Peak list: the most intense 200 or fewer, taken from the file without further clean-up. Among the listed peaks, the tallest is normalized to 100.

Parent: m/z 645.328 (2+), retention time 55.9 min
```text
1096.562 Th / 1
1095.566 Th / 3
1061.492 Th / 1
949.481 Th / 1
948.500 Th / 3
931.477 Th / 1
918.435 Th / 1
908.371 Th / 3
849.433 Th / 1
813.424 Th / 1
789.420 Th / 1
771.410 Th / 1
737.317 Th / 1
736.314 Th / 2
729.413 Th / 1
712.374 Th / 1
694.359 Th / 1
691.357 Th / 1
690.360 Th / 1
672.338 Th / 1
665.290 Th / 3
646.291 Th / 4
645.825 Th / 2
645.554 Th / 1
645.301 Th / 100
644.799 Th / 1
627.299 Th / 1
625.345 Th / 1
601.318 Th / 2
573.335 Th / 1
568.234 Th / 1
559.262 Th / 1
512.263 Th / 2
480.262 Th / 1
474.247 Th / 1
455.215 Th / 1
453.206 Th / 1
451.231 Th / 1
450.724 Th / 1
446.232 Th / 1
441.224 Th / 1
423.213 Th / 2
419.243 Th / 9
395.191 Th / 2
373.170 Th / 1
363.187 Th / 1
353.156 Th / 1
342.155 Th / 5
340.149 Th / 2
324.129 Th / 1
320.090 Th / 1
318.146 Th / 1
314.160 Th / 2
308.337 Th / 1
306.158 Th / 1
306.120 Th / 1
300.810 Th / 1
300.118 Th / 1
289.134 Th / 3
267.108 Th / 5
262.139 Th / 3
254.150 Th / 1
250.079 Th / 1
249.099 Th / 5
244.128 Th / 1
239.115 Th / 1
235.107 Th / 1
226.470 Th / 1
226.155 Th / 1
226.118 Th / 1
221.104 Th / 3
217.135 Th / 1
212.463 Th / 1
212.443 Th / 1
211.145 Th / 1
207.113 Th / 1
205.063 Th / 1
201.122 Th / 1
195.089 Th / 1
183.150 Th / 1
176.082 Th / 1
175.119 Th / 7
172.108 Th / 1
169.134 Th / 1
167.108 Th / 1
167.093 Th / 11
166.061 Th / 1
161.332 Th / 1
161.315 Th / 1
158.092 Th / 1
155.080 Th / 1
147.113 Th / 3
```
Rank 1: H(cam)FVALSTNTDK
Confidence in the match: 85%
Next best: (cam)-HFVALSTNTDK, probability 5%
Localization is not certain.
Mods: carbamidomethylation on H1 | Molecular formula: C56H88N16O19 | Calculated mass: 1288.6412 Da | Share of listed intensity explained: 18% | Cleavages seen: 10 of 10 | Protein's organism: Rattus norvegicus
Annotated peaks (top candidate):
147.11: y1
167.09: a1
244.13: y2-18
262.14: y2
314.16: a2
342.16: b2
363.19: y3
423.21: b3-18
441.22: b3
512.26: b4
625.35: b5
694.36: b6-18
712.37: b6
813.42: b7
849.43: y8
931.48: y9-17
948.50: y9
1095.57: y10
1096.56: y10 iso1

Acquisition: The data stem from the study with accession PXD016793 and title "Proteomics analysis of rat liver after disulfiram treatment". Material from Rattus norvegicus was analysed. Experimental condition: strain: Sprague-Dawley; material: liver; treatment: none (standard diet alone); dose: 0 mg/kg body weight; medium: standard diet; time: 12 weeks. Protease used: trypsin. The peptide ions were fragmented by HCD; the mass spectrometer was Q Exactive.